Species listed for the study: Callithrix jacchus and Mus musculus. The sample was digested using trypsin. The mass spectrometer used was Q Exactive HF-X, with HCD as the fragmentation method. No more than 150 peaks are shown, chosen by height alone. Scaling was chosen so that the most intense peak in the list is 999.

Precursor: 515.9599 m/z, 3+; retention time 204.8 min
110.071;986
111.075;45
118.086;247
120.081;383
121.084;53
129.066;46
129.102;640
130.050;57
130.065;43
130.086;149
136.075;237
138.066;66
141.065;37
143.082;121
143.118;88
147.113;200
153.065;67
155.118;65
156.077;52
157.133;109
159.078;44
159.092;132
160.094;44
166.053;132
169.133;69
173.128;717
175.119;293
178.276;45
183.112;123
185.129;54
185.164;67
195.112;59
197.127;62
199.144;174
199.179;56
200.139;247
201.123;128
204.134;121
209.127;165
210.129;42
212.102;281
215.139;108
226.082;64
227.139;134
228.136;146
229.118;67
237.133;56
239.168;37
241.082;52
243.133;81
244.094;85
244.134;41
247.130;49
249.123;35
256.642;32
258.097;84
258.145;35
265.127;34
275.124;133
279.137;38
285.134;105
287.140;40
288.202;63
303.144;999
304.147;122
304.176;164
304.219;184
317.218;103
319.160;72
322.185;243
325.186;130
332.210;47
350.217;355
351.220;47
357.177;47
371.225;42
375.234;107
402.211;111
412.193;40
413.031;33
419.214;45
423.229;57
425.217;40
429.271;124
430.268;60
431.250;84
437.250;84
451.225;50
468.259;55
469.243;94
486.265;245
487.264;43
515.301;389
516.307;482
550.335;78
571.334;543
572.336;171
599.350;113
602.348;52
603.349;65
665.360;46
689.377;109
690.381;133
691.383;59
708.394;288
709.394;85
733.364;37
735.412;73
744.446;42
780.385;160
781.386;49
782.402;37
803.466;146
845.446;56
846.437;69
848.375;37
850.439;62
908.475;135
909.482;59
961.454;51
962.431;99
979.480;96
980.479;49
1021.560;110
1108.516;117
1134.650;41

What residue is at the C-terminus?
Arginine (R).

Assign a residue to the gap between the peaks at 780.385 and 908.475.
The observed gap, 128.090, agrees with the residue mass of lysine (K), 128.095.

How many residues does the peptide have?
It has 13 residues.

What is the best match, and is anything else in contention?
{"SIPNIIKDDLYVR": 0.99}

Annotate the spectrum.
136.075 = immonium Y, 173.128 = a2, 175.119 = y1, 183.112 = b2-H2O, 201.123 = b2, 375.234 = b7-NH3 2+, 437.250 = y3, 550.335 = y4, 665.360 = y5, 780.385 = y6, 781.386 = y6 isotope, 908.475 = y7, 909.482 = y7 isotope, 1021.560 = y8, 1134.650 = y9